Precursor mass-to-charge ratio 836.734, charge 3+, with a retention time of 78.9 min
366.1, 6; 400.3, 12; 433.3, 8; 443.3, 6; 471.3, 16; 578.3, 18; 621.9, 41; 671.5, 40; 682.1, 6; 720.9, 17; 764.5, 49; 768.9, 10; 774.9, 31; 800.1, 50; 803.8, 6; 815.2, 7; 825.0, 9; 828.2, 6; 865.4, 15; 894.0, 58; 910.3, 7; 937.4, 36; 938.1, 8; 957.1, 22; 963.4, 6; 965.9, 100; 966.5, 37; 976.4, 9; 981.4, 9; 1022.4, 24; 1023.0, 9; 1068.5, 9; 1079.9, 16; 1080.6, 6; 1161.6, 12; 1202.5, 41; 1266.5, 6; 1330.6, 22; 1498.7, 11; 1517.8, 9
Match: VSYDLGSGMASVVSNQNHNDGK[+229.1629]
Chance of being right: 99%
PTMs: a TMT 6/10/11-plex tag on K22
Chemical formula: C101[13C]4H167N30[15N]O38S
Theoretical neutral mass: 2507.1914 Da
Share of listed intensity explained: 75%
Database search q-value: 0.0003
Protein match: Laminin subunit alpha-2 (LAMA2, P24043)
Precursor neutral mass: 2507.180 Da
Marked peaks: y2 433.3, y5 2+ 400.3, y9 2+ 621.9, y10 2+ 671.5, y11 2+ 720.9, y12 2+ 764.5, y13 2+ 800.1, y14 2+ 865.4, y15 2+ 894.0, y16 2+ 937.4, y17 2+ 965.9, y18 2+ 1022.4, y18 3+ 682.1, y19 2+ 1079.9, y20 2+ 1161.6, y20 3+ 774.9, y21 3+ 803.8, b5 578.3, b9 910.3, b10 981.4, b11 1068.5, b13 1266.5, y17-H2O 2+ 957.1, y20-H2O 3+ 768.9, b10-H2O 963.4

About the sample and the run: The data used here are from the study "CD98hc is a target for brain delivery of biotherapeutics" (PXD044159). The sample material stems from Homo sapiens. enzyme=trypsin. MS instrument: Orbitrap Fusion | fragmentation: CID. Fragments were measured at unit resolution, so match them within 0.5 m/z.